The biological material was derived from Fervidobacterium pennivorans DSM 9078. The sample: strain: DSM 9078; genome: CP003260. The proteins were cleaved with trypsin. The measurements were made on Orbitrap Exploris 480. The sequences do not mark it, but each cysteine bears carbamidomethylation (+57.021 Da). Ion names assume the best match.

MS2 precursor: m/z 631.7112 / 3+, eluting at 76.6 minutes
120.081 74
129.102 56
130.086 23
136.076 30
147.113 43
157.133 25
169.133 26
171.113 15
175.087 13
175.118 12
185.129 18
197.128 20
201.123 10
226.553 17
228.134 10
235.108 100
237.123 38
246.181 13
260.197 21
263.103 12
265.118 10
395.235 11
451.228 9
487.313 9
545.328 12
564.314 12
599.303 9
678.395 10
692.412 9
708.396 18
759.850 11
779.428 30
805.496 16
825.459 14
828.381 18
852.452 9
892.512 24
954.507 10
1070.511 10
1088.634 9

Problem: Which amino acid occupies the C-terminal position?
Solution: Lysine, written K.

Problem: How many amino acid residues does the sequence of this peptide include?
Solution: Its length is 17 residues.

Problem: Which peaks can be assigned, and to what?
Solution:
147.113,y1 +K
260.197,y2 +L
545.328,y5 +AVD
708.396,y6 +Y
779.428,y7 +A
892.512,y8 +I
1088.634,y10 +PV
185.129,b2 +IA
451.228,b4 +EH
564.314,b5 +L
692.412,b6 +K
805.496,b7 +I
129.102,y1-18
130.086,y1-17
157.133,a2
136.076,imm Y

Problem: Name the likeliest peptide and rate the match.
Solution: IAEHLKIPVIAYAVDLK [very strong]

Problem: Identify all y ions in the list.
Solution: y1, y2, y5, y6, y7, y8 and y10.

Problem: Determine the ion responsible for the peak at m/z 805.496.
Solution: m/z 805.496 is assigned as b7, that is, the first 7 residues (IAEHLKI), charge 1+.

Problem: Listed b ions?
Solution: b2, b4, b5, b6 and b7.

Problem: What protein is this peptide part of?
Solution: Electron transfer flavoprotein, beta subunit (Ferpe_1161, H9UCL7), residues 133 to 149.